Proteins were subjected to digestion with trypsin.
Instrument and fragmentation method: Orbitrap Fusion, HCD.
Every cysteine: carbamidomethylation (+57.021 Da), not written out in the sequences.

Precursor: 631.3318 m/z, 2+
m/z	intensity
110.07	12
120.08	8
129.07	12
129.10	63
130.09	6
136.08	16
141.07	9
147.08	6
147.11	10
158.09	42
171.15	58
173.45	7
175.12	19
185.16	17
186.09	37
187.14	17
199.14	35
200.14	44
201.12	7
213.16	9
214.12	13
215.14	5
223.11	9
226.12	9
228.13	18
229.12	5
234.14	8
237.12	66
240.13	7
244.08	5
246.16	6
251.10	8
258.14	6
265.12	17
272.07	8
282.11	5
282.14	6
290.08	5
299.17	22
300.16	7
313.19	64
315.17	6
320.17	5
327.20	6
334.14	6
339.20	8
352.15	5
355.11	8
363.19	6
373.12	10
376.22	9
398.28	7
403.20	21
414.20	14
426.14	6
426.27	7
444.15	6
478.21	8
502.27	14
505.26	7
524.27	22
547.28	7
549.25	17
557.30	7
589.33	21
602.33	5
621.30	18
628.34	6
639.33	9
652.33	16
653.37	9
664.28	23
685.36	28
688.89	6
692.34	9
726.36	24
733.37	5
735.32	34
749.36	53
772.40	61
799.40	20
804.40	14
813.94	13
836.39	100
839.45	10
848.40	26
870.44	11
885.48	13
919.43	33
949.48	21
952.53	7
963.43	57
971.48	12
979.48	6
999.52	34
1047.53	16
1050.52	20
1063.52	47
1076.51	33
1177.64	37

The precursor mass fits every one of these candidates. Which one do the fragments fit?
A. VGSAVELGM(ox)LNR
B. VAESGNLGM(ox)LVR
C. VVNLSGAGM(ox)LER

VVNLSGAGM(ox)LER, candidate C. Count the b and y ions that match: 2 for A, 2 for B and 10 for C.

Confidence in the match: 99%
Assigned peaks: y1-NH3 (158.09); a2 (171.15); y1 (175.12); b2 (199.14); internal LSG-H2O (240.13); internal LSG (258.14); b3 (313.19); internal NLS (315.17); internal VNL (327.20); a4 (398.28); b4 (426.27); y5-CH4SO (557.30); y5 (621.30); y6-CH4SO (628.34); y7-CH4SO (685.36); y6 (692.34); y7 (749.36); y8-CH4SO (772.40); y8 (836.39); y9-CH4SO (885.48); y9 (949.48); y10-CH4SO (999.52); y10 (1063.52)
Probably mixed in: NALDLADADESK (2+), giving y1 (147.11); b2 (186.09); y2 (234.14); b3 (299.17); y3 (363.19); b4 (414.20); y4 (478.21); y5 (549.25); y6 (664.28); y7 (735.32); y8 (848.40); y9 (963.43); y10 (1076.51)